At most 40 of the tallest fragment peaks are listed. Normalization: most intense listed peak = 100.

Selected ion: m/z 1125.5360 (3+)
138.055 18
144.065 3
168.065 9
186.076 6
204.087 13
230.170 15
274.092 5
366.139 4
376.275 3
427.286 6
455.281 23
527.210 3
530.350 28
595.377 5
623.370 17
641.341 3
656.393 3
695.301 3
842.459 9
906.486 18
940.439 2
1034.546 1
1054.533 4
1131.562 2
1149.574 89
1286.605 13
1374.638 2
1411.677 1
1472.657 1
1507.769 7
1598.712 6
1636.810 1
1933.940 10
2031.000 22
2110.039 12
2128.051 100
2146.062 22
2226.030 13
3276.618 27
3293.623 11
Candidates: {"[TMT6plex]-PQPAPADGADPPPAEEPEARPDGEGS[Phospho]PGK[TMT6plex]": "99%"}
Modified residues: a TMT 6/10/11-plex tag on the N-terminus, phosphorylation on S26 and a TMT 6/10/11-plex tag on K29
Calculated mass: 3373.5869 Da
Precursor error: -0.2 ppm
Bonds covered: 8 of 28
Protein: Breakpoint cluster region protein (BCR, P11274)
Position in protein: 97-125
Species: Homo sapiens
Neutral mass: 3373.586 Da
Order not fixed by the main ion series: P1-Q2, P3-A4, P5-D7, G8-A9, P11-D22, G23-S26, P27-G28
Fragment ions: 376.275: y1, 530.350: y3, 940.439: y7, 2226.030: y19, 455.281: b2, 623.370: b4, 906.486: b7, 1034.546: b9, 1149.574: b10, 656.393: y5-H3PO4, 842.459: y7-H3PO4, 1054.533: y9-H3PO4, 641.341: y11-H3PO4++, 1507.769: y13-H3PO4, 1636.810: y14-H3PO4, 1933.940: y17-H3PO4, 2031.000: y18-H3PO4, 2128.051: y19-H3PO4, 1411.677: y27-H3PO4++, 1131.562: b10-H2O, 427.286: a2, 595.377: a4, 527.210: PADGAD internal, 230.170: cleaved tag

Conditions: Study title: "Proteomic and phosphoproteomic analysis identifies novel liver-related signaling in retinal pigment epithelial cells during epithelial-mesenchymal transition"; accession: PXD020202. The sample derives from Homo sapiens. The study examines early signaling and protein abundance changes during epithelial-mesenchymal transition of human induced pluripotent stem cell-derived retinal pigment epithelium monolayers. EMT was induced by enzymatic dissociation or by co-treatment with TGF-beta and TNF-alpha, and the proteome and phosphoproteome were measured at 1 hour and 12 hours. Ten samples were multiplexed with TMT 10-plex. Proteolytic enzyme: trypsin. For these measurements the instrument was Q Exactive. Fragment m/z values are singly charged equivalents where a charge could be assigned, and as recorded otherwise.